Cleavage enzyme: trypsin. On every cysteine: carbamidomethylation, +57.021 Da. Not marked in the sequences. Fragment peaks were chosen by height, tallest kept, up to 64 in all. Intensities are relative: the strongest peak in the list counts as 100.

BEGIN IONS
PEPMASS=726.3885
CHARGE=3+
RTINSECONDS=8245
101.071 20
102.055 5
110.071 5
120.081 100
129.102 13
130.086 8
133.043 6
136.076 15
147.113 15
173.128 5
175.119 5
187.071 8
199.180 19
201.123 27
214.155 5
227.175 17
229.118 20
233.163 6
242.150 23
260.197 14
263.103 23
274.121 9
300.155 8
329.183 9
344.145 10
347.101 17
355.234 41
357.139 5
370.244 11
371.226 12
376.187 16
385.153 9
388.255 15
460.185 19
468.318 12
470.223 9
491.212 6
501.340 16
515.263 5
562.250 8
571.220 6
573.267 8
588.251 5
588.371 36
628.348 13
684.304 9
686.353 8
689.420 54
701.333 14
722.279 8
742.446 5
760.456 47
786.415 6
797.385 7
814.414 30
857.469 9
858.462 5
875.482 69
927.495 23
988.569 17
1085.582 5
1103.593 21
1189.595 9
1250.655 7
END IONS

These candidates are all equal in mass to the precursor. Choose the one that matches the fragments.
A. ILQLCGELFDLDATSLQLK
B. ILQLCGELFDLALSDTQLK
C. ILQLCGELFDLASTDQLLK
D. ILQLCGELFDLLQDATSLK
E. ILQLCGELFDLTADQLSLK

A fits best. b and y ions matched: 18 for A, 14 for B, 14 for C, 13 for D and 14 for E.

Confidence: confident, 99%
What each peak is: imm Q (101.071), imm E (102.055), imm F (120.081), y1-H2O (129.102), y1-NH3 (130.086), imm C(cam) (133.043), y1 (147.113), int. SL-CO (173.128), int. GE (187.071), a2 (199.180), int. SL (201.123), int. LQ-CO (214.155), b2 (227.175), int. DL (229.118), int. LQ (242.150), y2 (260.197), int. FD (263.103), int. LC (274.121), int. GEL (300.155), int. SLQ (329.183), int. DLD (344.145), int. CGE (347.101), b3 (355.234), y3-H2O (370.244), y3-NH3 (371.226), int. LFD (376.187), y3 (388.255), int. LCGE (460.185), b4 (468.318), int. FDLD (491.212), y4 (501.340), int. LQLC (515.263), y5 (588.371), b5 (628.348), y6 (689.420), y7-H2O (742.446), y7 (760.456), a7 (786.415), b7-NH3 (797.385), b7 (814.414), y8-H2O (857.469), y8-NH3 (858.462), y8 (875.482), b8 (927.495), y9 (988.569), y10-H2O (1085.582), y10 (1103.593), b10 (1189.595), y11 (1250.655)